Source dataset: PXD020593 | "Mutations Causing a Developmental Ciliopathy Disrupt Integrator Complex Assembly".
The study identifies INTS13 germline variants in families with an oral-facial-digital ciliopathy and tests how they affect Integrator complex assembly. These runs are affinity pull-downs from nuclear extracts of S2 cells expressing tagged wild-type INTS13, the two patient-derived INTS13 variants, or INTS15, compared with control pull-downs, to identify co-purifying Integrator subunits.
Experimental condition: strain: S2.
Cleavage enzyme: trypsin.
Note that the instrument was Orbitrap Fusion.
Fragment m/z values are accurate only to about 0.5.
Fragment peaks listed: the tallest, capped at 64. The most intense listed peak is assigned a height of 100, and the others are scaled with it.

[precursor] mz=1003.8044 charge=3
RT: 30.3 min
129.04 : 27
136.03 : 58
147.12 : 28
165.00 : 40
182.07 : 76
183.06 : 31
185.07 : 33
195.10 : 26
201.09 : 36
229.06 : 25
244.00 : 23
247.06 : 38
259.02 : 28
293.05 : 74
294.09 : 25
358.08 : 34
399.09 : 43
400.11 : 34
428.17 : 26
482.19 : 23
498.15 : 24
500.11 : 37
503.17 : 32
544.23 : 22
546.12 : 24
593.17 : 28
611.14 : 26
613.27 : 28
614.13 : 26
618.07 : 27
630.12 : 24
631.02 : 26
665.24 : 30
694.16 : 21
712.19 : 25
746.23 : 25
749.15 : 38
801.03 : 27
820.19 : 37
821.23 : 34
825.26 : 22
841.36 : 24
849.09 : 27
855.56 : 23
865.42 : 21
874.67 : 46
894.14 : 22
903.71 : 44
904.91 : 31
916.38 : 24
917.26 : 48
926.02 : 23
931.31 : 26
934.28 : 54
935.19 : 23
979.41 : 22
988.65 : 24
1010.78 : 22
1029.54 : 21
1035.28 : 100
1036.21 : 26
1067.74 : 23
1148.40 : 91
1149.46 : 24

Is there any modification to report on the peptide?
Affirmative: oxidation on M9.

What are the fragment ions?
  503.17 y4
  618.07 y5 +D
  749.15 y6 +M
  820.19 y7 +A
  934.28 y8 +N
  1035.28 y9 +T
  1148.40 y10 +L
  855.56 y15++
  903.71 y16++ +P
  498.15 b5
  611.14 b6 +I
  712.19 b7 +T
  874.67 b17++
  931.31 b18++ +I
  917.26 y8-NH3
  694.16 b7-H2O
  1029.54 b20-H2O++
  195.10 y3++ or b2
  593.17 b6-H2O or b12-H2O++
  935.19 y8 M+1
  1036.21 y9 M+1

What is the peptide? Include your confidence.
GHSDTITGM(ox)SLSPEGDFILTNAMDNTLR
Match confidence: 99%

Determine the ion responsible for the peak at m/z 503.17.
m/z: 503.17 | Ion: y4 | Description: the last 4 residues (NTLR), charge 1+

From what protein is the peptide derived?
U5 small nuclear ribonucleoprotein 40 kDa protein (Dmel\CG3436, Q9VPL0, Drosophila melanogaster), residues 222 to 249.

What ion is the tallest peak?
The ion observed at m/z 1035.28 is y9. It represents the last 9 residues (TNAMDNTLR), charge 1+.

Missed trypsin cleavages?
Zero missed sites.